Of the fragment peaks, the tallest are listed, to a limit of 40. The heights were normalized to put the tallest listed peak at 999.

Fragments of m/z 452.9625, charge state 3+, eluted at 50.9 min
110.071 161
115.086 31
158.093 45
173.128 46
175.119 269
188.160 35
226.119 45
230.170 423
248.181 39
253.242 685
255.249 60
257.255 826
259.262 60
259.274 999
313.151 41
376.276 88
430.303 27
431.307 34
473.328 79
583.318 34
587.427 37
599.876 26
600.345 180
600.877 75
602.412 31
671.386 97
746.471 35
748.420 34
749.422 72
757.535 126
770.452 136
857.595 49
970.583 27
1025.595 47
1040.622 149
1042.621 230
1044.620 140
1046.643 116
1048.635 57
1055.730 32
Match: (tmt)-K(tmt)VAPQSIR
Match confidence: near certain
Mods: a TMT 6/10/11-plex tag on the N-terminus and a TMT 6/10/11-plex tag on K1; Chemical formula: C55[13C]8H111N15[15N]2O15; Mass error: +0.2 ppm; Intensity explained: 24%; Bonds covered: 4 of 7; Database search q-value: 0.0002; Protein match: Nucleoside-diphosphate kinase (MGAL_10B068071, A0A8B6C6M3); Location: 187-194; Observed mass: 1355.866 Da
Fragment ions:
| m/z | ion |
|---|---|
| 158.093 | y1-NH3 |
| 175.119 | y1 |
| 230.170 | cleaved tag |
| 583.318 | y5-NH3 |
| 587.427 | b1 |
| 600.345 | y5 |
| 671.386 | y6 |
| 757.535 | b3 |
| 770.452 | y7 |

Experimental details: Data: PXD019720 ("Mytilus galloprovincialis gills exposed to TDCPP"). Sample species: Mytilus galloprovincialis. Experimental condition: run type: fraction series; material: gills; mixed conditions: control, solvent control (acetone) and TDCPP 10 µg/L at 7 and 28 days; extract: high pH reversed-phase peptide fraction; fraction: fraction 7. Digestion enzyme: trypsin. Spectra from LTQ Orbitrap Elite.